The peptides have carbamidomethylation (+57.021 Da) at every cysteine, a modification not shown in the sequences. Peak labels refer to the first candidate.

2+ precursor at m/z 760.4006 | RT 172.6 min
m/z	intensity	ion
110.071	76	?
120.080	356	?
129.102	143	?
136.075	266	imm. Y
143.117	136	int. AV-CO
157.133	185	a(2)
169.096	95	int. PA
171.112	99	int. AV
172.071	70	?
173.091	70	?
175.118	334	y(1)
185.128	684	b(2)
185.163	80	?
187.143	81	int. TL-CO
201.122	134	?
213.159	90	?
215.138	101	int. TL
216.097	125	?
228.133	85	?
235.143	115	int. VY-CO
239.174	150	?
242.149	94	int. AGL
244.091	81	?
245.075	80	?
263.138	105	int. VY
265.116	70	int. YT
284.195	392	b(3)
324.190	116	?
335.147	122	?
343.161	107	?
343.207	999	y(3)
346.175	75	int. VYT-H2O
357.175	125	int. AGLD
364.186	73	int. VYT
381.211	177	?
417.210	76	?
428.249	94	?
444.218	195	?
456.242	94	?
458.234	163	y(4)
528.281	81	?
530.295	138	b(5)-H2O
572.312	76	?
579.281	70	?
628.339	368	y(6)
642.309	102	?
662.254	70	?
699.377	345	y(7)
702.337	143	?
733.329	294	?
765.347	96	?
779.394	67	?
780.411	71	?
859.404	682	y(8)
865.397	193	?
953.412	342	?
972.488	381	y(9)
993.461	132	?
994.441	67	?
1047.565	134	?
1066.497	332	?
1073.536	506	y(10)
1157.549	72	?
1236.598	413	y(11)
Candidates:
1) LAVYTLCAGLDPAR	99%
Modified residues: only the fixed ones
Precursor error: +0.1 ppm

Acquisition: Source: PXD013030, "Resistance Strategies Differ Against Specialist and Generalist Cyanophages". The sample: organism: Synechococcus; treatment: cyanophage infection. The proteins had been digested by trypsin. Mass spectrometer: Q Exactive. Fragmentation method: HCD.